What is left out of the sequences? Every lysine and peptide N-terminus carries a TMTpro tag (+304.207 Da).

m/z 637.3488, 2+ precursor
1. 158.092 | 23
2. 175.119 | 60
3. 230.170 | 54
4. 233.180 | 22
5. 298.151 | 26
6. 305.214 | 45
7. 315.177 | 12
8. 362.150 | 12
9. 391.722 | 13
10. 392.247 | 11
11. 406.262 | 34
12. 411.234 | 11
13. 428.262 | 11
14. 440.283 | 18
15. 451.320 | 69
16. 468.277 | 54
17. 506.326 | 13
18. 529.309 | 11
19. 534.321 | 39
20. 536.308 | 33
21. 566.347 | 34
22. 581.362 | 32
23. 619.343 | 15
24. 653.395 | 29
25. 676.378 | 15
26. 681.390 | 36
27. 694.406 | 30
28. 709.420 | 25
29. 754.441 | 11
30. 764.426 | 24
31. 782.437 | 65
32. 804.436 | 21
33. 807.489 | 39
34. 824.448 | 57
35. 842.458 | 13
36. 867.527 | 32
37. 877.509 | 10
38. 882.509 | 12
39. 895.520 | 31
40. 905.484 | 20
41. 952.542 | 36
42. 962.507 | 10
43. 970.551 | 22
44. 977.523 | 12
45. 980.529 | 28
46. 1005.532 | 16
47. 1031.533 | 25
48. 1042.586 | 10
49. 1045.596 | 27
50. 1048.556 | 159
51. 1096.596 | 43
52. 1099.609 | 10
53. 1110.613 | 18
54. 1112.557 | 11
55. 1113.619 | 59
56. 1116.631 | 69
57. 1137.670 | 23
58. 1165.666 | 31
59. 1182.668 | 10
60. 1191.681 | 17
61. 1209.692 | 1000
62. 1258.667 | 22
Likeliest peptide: TQFTIGM[+15.9949]R
Assignment confidence: good, 90%
Next best: n/a
Calculated monoisotopic mass: 1272.6821 Da; Matched intensity: 20%; Cleavages seen: 7 of 7; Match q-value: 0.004; Taxon: Mus musculus; Precursor neutral mass: 1272.683 Da; Residues whose order the peaks leave open: none
Peak assignments: y1 (175.119); b1 (406.262); b2 (534.321); b3 (681.390); b4 (782.437); b5 (895.520); b6 (952.542); y1-NH3 (158.092); y3-CH4SO (315.177); y3-NH3 (362.150); y4-CH4SO (428.262); y5-CH4SO (529.309); y6-CH4SO (676.378); y7-CH4SO (804.436); b4-H2O (764.426); b5-H2O (877.509); a2 (506.326); a3 (653.395); a4 (754.441); a5 (867.527); intact tag (305.214)

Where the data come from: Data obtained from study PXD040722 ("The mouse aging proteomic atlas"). The sample originates from Mus musculus. Recorded for this sample: strain: C57BL/6J; genotype: wild type; mixed in run: ages 6, 15, 24 and 30 months. Protease for the digest: trypsin. The mass spectrometer used for acquisition was Orbitrap Fusion Lumos.